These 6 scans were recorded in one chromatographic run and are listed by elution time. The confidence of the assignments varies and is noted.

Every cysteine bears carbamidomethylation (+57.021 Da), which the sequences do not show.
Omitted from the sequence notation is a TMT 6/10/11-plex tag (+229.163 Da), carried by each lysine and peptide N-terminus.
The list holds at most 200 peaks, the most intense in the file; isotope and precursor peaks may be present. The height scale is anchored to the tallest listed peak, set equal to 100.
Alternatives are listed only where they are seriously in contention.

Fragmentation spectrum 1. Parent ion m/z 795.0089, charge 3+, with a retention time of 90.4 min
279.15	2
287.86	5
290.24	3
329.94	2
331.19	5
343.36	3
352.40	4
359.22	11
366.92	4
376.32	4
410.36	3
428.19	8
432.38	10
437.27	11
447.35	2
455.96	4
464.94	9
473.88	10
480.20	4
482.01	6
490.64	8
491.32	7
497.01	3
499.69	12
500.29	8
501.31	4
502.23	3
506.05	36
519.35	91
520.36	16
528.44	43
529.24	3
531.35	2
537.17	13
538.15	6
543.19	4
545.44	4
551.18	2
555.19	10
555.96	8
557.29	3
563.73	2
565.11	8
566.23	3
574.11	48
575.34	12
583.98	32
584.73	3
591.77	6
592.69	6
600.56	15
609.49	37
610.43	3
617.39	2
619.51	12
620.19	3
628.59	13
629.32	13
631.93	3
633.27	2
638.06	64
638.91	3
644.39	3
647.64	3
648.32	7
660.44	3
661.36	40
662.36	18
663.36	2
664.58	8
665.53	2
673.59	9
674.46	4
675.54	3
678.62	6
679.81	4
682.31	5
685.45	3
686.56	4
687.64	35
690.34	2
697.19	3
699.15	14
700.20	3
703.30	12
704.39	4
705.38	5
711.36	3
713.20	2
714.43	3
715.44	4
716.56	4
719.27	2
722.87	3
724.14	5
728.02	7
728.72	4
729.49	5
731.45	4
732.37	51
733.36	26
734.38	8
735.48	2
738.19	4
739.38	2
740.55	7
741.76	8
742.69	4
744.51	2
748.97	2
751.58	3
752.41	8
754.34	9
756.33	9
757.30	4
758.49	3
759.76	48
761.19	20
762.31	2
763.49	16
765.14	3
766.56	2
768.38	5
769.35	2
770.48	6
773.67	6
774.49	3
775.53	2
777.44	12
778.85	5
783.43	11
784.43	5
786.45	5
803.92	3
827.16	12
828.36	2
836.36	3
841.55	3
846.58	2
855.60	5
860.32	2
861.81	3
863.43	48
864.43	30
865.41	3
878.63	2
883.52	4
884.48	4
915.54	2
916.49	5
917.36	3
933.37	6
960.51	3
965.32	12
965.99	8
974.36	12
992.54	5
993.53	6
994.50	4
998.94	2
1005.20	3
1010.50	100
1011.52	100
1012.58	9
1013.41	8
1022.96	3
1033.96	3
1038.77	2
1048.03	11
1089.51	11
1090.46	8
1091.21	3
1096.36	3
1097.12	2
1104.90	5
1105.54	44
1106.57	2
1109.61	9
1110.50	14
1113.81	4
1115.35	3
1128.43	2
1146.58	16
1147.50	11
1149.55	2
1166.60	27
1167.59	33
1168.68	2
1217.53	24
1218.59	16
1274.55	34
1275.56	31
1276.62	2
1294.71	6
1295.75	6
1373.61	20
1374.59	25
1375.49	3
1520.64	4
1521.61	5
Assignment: ECPSDE(-h2o)CGAGVFMASHFDR (0.45); ECPSD(-h2o)ECGAGVFMASHFDR (0.40)
Labelled peaks for the leading candidate: 290.24 y2 | 359.22 b1 | 432.38 y7²⁺ or y12³⁺ | 437.27 y3 | 491.32 a2 | 506.05 y8²⁺ | 519.35 b2 | 520.36 b2 iso1 | 555.19 y9²⁺ or y15-H2O³⁺ | 583.98 y10²⁺ | 609.49 b9²⁺ | 619.51 y11²⁺ | 638.06 b10²⁺ | 661.36 y5 | 662.36 y5 iso1 | 687.64 b11²⁺ | 703.30 b4 | 704.39 b4 iso1 | 732.37 y6 | 733.36 y6 iso1 | 761.19 b12²⁺ | 783.43 y14²⁺ | 863.43 y7 | 864.43 y7 iso1 | 974.36 b16²⁺ | 1010.50 y8 | 1089.51 b7 | 1090.46 b7 iso1 | 1109.61 y9 | 1146.58 b8 | 1147.50 b8 iso1 | 1166.60 y10 | 1217.53 b9 | 1218.59 b9 iso1 | 1274.55 b10 | 1275.56 b10 iso1 | 1294.71 y12 | 1373.61 b11 | 1520.64 b12 | 1521.61 b12 iso1

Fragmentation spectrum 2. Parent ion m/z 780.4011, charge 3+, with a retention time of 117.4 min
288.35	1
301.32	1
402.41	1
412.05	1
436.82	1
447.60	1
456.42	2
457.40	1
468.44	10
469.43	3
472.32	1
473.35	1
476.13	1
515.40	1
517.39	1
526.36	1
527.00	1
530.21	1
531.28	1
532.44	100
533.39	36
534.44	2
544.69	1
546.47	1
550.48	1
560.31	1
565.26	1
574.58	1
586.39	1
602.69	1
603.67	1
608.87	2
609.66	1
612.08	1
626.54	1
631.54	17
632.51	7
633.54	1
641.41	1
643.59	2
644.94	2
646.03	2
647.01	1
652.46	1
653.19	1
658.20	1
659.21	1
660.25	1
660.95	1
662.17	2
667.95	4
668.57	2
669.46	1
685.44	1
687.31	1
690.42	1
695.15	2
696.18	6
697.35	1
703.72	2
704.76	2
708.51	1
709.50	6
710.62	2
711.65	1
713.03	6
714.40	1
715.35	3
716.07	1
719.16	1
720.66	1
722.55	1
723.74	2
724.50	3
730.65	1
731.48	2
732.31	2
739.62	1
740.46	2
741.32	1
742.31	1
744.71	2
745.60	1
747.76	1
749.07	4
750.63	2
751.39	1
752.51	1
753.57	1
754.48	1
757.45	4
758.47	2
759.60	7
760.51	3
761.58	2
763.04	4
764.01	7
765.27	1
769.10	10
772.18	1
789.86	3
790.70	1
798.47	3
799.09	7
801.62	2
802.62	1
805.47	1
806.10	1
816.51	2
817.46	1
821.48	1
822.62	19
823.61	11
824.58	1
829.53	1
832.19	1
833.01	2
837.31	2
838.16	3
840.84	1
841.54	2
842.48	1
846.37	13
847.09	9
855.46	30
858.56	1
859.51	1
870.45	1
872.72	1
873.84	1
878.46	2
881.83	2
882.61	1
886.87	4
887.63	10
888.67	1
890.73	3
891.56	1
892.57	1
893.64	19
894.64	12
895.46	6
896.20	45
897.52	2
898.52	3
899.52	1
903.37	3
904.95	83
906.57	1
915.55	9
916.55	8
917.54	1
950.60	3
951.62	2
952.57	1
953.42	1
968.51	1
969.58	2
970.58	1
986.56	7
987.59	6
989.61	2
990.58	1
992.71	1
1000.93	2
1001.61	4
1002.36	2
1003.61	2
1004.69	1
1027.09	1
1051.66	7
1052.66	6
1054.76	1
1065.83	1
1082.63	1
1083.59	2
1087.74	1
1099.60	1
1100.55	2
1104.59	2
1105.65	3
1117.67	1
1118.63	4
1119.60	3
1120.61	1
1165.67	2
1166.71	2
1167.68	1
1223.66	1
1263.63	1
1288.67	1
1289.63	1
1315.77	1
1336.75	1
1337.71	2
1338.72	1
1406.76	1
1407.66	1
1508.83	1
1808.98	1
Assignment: ATGSYIAGTNGNSN(deam)GLVPM(ox)LR (0.65); ATGSYIAGTN(deam)GNSNGLVPM(ox)LR (0.20); ATGSYIAGTNGN(deam)SNGLVPM(ox)LR (0.10)
Labelled peaks for the leading candidate: 532.44 y4 | 533.39 y4 iso1 | 631.54 y5 | 632.51 y5 iso1 | 709.50 b5 | 710.62 b5 iso1 | 750.63 y15-H2O²⁺ | 759.60 y15²⁺ | 798.47 b15²⁺ | 822.62 b6 | 823.61 b6 iso1 | 846.37 b16-H2O²⁺ | 893.64 b7 | 894.64 b7 iso1 | 898.52 y8-H2O | 899.52 y8-H2O iso1 | 904.95 b17²⁺ | 950.60 b8 | 986.56 y9-NH3 | 987.59 y9-NH3 iso1 | 1051.66 b9

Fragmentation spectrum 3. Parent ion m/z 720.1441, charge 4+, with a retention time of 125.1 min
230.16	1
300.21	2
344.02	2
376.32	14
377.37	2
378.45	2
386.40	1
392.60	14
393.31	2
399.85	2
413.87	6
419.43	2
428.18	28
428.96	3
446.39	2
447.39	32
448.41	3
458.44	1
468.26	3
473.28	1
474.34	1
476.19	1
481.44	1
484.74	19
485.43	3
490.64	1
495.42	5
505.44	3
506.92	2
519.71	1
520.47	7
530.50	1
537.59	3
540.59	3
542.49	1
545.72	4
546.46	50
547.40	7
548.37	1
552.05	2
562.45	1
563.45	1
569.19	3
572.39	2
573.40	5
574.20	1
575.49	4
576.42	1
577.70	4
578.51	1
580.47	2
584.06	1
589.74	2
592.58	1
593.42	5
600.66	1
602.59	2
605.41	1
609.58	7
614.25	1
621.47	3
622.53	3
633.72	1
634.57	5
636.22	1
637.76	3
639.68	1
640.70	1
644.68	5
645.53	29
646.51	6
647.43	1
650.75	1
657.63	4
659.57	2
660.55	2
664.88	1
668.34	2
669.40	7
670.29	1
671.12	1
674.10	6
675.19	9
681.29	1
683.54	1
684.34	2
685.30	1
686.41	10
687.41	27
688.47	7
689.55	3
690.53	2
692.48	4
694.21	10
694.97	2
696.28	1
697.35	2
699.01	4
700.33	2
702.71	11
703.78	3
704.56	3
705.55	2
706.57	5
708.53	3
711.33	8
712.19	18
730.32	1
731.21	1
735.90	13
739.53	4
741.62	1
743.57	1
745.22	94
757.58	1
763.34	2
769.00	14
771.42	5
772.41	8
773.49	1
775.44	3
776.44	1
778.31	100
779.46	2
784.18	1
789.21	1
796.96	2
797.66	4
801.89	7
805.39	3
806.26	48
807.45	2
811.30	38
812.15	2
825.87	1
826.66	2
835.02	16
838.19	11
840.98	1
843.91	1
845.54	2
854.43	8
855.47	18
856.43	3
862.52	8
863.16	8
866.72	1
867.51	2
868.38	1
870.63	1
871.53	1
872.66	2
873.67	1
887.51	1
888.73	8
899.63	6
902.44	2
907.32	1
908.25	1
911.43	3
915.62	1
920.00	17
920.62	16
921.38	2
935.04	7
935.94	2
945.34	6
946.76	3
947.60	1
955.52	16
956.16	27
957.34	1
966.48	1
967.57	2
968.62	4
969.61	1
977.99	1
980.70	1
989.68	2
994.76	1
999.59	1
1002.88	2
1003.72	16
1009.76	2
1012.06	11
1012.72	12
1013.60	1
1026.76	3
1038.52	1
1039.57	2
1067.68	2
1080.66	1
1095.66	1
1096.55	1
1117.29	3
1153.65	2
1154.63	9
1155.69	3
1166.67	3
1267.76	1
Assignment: N(deam)IDNPALADIYTEHAHQVVVAK (0.80); NIDN(deam)PALADIYTEHAHQVVVAK (0.15)
Labelled peaks for the leading candidate: 376.32 y1 | 377.37 y1 iso1 | 447.39 y2 | 448.41 y2 iso1 | 546.46 y3 | 547.40 y3 iso1 | 573.40 b3 | 645.53 y4 | 646.51 y4 iso1 | 675.19 y16³⁺ | 687.41 b4 | 688.47 b4 iso1 | 712.19 b17³⁺ | 745.22 b18³⁺ | 778.31 b19³⁺ | 806.26 y12²⁺ | 811.30 b20³⁺ | 835.02 b21³⁺ | 855.47 b6 | 856.43 b6 iso1 | 862.52 y13²⁺ | 872.66 y6 | 873.67 y6 iso1 | 899.63 b14²⁺ | 920.00 y14²⁺ | 935.04 b15²⁺ | 955.52 y15²⁺ | 968.62 b7 | 969.61 b7 iso1 | 1003.72 b16²⁺ | 1012.06 y16²⁺ | 1067.68 b17²⁺ | 1154.63 b9 | 1155.69 b9 iso1 | 1166.67 b19²⁺

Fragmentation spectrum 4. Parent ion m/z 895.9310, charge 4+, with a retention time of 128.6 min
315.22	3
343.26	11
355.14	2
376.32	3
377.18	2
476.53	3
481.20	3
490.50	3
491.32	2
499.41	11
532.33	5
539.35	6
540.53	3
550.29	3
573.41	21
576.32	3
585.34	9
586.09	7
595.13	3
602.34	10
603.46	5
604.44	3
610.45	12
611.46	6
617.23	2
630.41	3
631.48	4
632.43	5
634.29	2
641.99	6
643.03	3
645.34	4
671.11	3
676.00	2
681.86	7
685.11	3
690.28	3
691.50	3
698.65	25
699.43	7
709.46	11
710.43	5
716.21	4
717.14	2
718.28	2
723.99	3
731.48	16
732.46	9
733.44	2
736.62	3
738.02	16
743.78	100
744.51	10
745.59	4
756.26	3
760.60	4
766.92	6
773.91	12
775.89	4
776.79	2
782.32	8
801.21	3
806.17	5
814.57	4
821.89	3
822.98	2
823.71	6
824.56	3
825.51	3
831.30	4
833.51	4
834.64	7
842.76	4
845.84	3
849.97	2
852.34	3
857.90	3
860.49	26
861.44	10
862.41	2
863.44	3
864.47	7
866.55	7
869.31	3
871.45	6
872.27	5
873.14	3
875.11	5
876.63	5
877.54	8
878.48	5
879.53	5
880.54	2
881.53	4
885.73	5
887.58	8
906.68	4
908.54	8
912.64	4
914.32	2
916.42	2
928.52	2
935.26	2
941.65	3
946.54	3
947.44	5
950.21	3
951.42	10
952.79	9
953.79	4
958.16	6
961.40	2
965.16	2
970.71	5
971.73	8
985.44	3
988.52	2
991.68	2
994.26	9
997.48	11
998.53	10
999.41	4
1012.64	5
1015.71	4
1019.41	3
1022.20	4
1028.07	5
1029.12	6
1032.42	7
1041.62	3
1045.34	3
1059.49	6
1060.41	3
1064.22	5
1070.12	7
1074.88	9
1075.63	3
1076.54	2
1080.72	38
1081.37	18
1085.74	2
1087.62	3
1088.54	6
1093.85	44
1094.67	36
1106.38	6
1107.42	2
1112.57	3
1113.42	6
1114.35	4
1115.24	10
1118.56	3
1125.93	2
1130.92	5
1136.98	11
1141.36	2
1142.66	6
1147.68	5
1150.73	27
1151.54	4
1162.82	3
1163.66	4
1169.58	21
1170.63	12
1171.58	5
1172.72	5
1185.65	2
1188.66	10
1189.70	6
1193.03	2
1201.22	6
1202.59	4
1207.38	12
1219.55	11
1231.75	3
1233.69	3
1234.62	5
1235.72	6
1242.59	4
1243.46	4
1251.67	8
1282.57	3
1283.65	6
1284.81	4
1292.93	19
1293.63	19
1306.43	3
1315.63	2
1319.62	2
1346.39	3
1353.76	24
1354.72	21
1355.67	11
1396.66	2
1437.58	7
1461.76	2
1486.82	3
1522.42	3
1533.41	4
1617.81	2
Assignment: LPVAVNEQTGN(deam)GERDEMDLLGDHEENLAER (0.80); LPVAVNEQ(deam)TGNGERDEMDLLGDHEENLAER (0.10); LPVAVN(deam)EQTGNGERDEMDLLGDHEENLAER (0.05)
Labelled peaks for the leading candidate: 343.26 b1 | 499.41 y8²⁺ | 539.35 b3 | 585.34 y5-NH3 or y10²⁺ | 602.34 y5 | 603.46 y5 iso1 | 610.45 b4 | 698.65 y12²⁺ | 709.46 b5 | 710.43 b5 iso1 | 731.48 y6 | 732.46 y6 iso1 | 743.78 y19³⁺ | 860.49 y7 | 861.44 y7 iso1 | 994.26 b25³⁺ | 997.48 y8 | 1080.72 b8 | 1093.85 b18²⁺ | 1112.57 y9 | 1169.58 y10 | 1170.63 y10 iso1 | 1282.57 y11 | 1292.93 b22²⁺ | 1353.76 b11 | 1354.72 b11 iso1

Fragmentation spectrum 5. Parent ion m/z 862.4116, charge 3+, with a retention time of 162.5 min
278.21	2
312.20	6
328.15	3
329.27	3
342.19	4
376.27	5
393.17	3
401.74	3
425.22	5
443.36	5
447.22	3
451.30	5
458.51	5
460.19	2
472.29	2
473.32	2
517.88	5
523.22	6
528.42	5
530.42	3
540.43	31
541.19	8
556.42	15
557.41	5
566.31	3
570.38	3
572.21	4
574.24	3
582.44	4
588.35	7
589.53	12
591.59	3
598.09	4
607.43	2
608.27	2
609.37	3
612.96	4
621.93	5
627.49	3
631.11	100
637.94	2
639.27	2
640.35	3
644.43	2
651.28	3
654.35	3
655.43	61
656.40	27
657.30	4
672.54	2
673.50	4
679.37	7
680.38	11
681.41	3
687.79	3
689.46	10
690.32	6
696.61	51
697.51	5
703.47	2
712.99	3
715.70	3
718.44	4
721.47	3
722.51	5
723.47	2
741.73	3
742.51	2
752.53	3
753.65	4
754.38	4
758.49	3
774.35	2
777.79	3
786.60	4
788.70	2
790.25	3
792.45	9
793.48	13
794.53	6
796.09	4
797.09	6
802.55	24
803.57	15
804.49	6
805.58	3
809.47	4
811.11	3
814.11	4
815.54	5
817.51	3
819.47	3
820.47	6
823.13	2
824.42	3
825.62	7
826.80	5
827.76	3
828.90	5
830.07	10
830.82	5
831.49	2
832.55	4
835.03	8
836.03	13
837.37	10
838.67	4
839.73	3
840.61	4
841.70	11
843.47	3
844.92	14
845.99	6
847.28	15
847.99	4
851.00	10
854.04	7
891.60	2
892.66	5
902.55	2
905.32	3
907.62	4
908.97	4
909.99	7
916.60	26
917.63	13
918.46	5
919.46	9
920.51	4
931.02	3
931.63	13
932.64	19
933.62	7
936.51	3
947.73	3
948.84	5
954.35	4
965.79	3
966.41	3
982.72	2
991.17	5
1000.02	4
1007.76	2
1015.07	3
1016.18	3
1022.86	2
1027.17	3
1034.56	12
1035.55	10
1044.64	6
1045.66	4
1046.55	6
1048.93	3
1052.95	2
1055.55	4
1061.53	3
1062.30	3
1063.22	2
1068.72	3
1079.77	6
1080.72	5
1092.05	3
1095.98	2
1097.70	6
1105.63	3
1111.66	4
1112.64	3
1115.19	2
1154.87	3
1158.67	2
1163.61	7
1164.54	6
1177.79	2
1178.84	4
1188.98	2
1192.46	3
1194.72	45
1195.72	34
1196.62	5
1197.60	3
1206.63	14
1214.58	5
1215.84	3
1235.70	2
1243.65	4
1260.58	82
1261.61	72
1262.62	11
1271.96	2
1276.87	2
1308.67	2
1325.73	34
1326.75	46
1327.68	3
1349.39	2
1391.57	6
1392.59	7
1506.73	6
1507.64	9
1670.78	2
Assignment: VNIVFNYDMPEDS(fo)DTYLHR (0.85)
Labelled peaks: 312.20 y2 | 329.27 b1 | 443.36 b2 | 528.42 a3 | 540.43 b7²⁺ | 556.42 b3 | 557.41 b3 iso1 | 588.35 y4 | 631.11 y10²⁺ | 655.43 b4 | 656.40 b4 iso1 | 689.46 y5 | 696.61 y11²⁺ | 802.55 b5 | 803.57 b5 iso1 | 916.60 b6 | 917.63 b6 iso1 | 919.46 y7 | 920.51 y7 iso1 | 1034.56 y8 | 1163.61 y9 | 1164.54 y9 iso1 | 1194.72 b8 | 1195.72 b8 iso1 | 1260.58 y10 | 1261.61 y10 iso1 | 1325.73 b9 | 1391.57 y11 | 1506.73 y12

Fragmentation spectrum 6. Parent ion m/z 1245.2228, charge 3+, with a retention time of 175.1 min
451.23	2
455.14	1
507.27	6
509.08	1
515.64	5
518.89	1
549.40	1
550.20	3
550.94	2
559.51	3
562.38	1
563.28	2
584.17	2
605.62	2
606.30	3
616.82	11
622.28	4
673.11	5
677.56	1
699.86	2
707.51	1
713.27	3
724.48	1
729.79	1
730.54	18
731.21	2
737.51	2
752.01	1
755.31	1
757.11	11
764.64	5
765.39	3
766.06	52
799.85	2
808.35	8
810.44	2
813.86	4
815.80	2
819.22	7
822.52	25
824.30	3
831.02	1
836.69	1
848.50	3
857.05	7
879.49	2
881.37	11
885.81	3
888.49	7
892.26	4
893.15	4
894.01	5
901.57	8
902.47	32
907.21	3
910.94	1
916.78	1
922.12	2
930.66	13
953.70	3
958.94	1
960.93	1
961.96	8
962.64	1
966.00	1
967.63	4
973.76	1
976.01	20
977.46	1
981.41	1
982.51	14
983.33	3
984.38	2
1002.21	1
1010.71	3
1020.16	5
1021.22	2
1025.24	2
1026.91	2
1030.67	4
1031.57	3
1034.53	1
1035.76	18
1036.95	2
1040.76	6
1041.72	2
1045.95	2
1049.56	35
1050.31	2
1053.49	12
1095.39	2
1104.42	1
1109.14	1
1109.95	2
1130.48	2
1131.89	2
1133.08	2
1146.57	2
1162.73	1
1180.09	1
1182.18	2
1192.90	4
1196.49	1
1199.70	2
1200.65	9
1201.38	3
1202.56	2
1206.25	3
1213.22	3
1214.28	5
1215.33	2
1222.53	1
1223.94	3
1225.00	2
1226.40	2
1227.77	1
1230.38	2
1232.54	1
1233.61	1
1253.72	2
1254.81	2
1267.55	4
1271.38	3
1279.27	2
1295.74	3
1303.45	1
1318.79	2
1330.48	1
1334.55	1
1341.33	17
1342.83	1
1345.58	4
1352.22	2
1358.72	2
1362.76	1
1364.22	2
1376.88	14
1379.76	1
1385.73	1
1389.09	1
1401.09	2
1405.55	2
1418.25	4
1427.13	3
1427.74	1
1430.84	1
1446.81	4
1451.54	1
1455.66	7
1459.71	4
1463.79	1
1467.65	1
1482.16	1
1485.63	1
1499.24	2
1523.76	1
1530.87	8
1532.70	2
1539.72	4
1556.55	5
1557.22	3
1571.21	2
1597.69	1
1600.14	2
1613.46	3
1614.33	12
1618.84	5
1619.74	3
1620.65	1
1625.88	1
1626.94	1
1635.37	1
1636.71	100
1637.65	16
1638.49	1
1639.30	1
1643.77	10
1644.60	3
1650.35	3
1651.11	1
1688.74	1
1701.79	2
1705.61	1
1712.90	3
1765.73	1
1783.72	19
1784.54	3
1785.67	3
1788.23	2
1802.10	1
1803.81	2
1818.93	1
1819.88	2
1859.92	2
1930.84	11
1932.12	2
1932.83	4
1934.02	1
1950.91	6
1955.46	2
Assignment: QTFTGHESDINAICFFPNGN(-nh3)AFATGSDDATCR (0.40); QTFTGHESDINAICFFPN(-nh3)GNAFATGSDDATCR (0.30)
Labelled peaks for the leading candidate: 507.27 y4 | 606.30 b3 | 616.82 b9²⁺ | 622.28 y5 | 730.54 b11²⁺ | 757.11 b12-H2O²⁺ | 764.64 b5 | 766.06 b12²⁺ | 822.52 b13²⁺ | 824.30 y7 | 881.37 y8 | 901.57 b6 | 902.47 b14²⁺ | 976.01 b15²⁺ | 982.51 y9 | 983.33 y9 iso1 | 1030.67 b7 | 1031.57 b7 iso1 | 1049.56 b16²⁺ | 1053.49 y10 | 1200.65 y11 | 1341.33 b22²⁺ | 1345.58 b10 | 1376.88 b23²⁺ | 1459.71 b11 | 1530.87 b12 | 1539.72 y15 | 1614.33 b28²⁺ | 1636.71 y16 | 1637.65 y16 iso1 | 1643.77 b13 | 1644.60 b13 iso1 | 1783.72 y17 | 1784.54 y17 iso1 | 1930.84 y18 | 1950.91 b15

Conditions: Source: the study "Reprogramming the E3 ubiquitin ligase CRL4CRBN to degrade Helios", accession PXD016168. Sample from Homo sapiens. The sample: run type: fraction series; strain: Jurkat; material: cells; health: T-cell acute lymphoblastic leukemia cell line; time: 4 hours; tmt channels: vehicle (DMSO) x3, ALV1 1 µM, ALV2 1 µM; fraction: 22. enzyme=trypsin. How were the spectra acquired? On Orbitrap Fusion Lumos, using CID. Fragment masses are of low resolution, good to about 0.5 m/z.